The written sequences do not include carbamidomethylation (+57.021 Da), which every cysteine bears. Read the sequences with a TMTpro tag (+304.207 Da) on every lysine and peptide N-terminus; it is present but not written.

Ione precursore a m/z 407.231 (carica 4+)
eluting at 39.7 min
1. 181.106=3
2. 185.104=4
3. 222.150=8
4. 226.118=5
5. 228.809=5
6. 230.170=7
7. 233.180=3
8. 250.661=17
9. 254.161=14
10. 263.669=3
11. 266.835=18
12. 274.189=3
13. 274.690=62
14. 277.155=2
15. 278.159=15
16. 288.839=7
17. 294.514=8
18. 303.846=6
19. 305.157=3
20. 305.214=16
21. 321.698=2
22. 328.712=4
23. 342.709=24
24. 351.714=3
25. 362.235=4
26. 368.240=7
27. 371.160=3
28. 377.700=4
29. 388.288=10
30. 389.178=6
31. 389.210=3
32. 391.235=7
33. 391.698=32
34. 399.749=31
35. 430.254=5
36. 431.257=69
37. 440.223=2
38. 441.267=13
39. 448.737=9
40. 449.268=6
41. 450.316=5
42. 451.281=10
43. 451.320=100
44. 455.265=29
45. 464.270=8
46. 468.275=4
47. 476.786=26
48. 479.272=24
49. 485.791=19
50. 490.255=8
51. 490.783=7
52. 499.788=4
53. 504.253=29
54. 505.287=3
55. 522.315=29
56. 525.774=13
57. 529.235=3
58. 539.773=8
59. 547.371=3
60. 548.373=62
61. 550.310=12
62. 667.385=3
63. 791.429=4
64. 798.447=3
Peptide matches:
* GS(ph)PRPQAPK (confident, 99%)
Modifications: phosphorylation on S2
Chemical formula: C56[13C]14H119N16[15N]4O21P
Calculated mass: 1624.8947 Da
Backbone bonds with an ion: 7 of 8
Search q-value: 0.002
Protein match: Nucleolar and coiled-body phosphoprotein 1 (NOLC1, Q14978)
Position in protein: 537-545
Species: Homo sapiens
Measured neutral mass: 1624.895 Da
Order taken from the database: P3-R4
Matched peaks: 451.320 -> y1, 548.373 -> y2, 274.690 -> y2^2+, 362.235 -> b1, 529.235 -> b2, 391.698 -> b4^2+, 440.223 -> b5^2+, 504.253 -> b6^2+, 539.773 -> b7^2+, 431.257 -> b2-98, 342.709 -> b4-98^2+, 391.235 -> b5-98^2+, 455.265 -> b6-98^2+, 490.783 -> b7-98^2+, 226.118 -> PQ internal, 254.161 -> PR internal, 479.272 -> PRPQ internal, 550.310 -> PRPQA internal, 305.214 -> whole tag

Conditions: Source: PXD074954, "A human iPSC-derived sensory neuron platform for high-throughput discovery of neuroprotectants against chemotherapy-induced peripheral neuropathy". The sample derives from Homo sapiens. Conditions of this sample: run type: fraction series; extract: Fe-NTA phosphopeptide enrichment; fraction: 22. Digestion protease: trypsin. The fragmentation method was HCD, and the measurements were made on Orbitrap Ascend.